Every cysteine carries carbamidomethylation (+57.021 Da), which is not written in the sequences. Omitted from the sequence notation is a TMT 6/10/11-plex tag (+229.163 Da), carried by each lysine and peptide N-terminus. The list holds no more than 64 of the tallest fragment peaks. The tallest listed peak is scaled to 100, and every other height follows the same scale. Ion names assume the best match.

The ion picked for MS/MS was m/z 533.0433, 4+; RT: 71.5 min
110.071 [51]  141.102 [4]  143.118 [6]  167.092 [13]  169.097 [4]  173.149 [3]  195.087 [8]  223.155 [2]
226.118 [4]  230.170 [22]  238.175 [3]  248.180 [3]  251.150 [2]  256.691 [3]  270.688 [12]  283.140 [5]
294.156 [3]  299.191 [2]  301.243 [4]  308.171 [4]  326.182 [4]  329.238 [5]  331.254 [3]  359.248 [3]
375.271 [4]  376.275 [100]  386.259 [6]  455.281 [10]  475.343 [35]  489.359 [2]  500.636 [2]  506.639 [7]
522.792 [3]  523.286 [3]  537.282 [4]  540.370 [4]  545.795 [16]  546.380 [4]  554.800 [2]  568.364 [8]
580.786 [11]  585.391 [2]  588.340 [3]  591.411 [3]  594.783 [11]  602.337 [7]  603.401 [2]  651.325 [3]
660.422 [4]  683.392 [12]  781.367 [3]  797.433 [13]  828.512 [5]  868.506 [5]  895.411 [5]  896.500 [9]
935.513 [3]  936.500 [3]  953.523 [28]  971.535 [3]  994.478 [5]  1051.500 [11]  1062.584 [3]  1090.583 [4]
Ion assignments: [(376.275, "y1"), (110.071, "imm(H)"), (475.343, "y2"), (953.523, "b8-H3PO4"), (230.170, "intact tag"), (545.795, "b9-H3PO4++"), (167.092, "internal GH-CO"), (797.433, "b6-H3PO4"), (683.392, "b5-H3PO4"), (594.783, "b9++"), (1051.500, "b8"), (455.281, "b3-H3PO4"), (896.500, "b7-H3PO4"), (568.364, "b4-H3PO4"), (195.087, "internal GH"), (602.337, "b10-H3PO4++"), (386.259, "b2"), (283.140, "internal PAGG"), (329.238, "b1"), (895.411, "b6"), (994.478, "b7"), (828.512, "y7"), (1090.583, "b9-H3PO4"), (308.171, "internal GHL"), (546.380, "y3"), (141.102, "internal PA-CO"), (169.097, "internal PA"), (301.243, "a1"), (226.118, "internal PAG"), (660.422, "y5"), (781.367, "b5"), (294.156, "internal VGH"), (651.325, "b10++"), (359.248, "y1-NH3"), (238.175, "y2++"), (251.150, "internal HL"), (585.391, "y4-H2O"), (603.401, "y4"), (223.155, "internal HL-CO")]
Leading candidate: VGS[Phospho]LDNVGHLPAGGAVK - near certain
Chemical formula: C85[13C]8H156N23[15N]2O29P; Calculated mass: 2128.1447 Da; Explained intensity: 81%; Cleavages seen: 13 of 16; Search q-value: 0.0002; From protein: Microtubule-associated protein 4 (MAP4, P27816); Stretches of unproven order: S3-D5, P11-A12

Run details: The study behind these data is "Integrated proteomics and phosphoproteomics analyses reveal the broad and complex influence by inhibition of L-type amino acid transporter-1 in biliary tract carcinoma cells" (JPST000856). The material is from Homo sapiens. Sample conditions: strain: HuCCT1; material: biliary tract cancer cells; extract: IMAC phosphopeptide enrichment. The protease used was trypsin. The mass spectrometer was Q Exactive.